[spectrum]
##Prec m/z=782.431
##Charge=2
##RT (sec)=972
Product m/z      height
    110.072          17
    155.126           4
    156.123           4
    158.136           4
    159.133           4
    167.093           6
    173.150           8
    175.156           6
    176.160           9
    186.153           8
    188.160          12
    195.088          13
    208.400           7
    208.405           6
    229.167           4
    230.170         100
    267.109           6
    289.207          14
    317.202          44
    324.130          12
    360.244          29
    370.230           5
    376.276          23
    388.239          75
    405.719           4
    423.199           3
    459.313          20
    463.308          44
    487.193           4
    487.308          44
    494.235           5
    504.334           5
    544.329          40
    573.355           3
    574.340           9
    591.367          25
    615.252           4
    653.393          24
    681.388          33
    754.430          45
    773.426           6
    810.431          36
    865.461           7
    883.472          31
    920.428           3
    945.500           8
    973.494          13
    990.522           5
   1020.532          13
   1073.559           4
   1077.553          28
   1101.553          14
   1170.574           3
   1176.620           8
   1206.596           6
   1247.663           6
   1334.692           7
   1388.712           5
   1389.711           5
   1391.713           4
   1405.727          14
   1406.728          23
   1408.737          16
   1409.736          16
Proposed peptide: [+229.1629]-SAVGHEYQSK[+229.1629]
Confidence: 99%
Other contenders: nothing close
Theoretical neutral mass: 1562.8459 Da | Share of listed intensity explained: 81% | Bond coverage: 9 of 9 | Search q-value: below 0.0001 | Taxon: Homo sapiens | Measured neutral mass: 1562.847 Da | Residues whose order the peaks leave open: none
Interpreted peaks:
* 376.276 = y1+
* 463.308 = y2+
* 591.367 = y3+
* 754.430 = y4+
* 883.472 = y5+
* 1020.532 = y6+
* 1077.553 = y7+
* 1176.620 = y8+
* 1247.663 = y9+
* 317.202 = b1+
* 388.239 = b2+
* 487.308 = b3+
* 544.329 = b4+
* 681.388 = b5+
* 810.431 = b6+
* 405.719 = b6++
* 973.494 = b7+
* 1101.553 = b8+
* 573.355 = y3-H2O+
* 574.340 = y3-NH3+
* 865.461 = y5-H2O+
* 370.230 = b2-H2O+
* 1170.574 = b9-H2O+
* 289.207 = a1+
* 360.244 = a2+
* 459.313 = a3+
* 653.393 = a5+
* 945.500 = a7+
* 1073.559 = a8+
* 773.426 = parent-H2O++
* 167.093 = int(GH-CO)
* 195.088 = int(GH)
* 267.109 = int(HE)
* 324.130 = int(GHE)
* 423.199 = int(VGHE)
* 487.193 = int(GHEY)
* 110.072 = imm. H
* 230.170 = tag ion

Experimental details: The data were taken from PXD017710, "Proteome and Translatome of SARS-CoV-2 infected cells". Sample organism: Homo sapiens. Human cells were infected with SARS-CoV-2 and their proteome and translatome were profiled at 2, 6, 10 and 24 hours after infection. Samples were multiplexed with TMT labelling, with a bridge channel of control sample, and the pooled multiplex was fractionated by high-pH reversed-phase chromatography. Experimental condition: run type: fraction series; material: cells; fraction: 7. Proteolysis: trypsin. For these measurements the instrument was Q Exactive HF and fragmentation was done by HCD.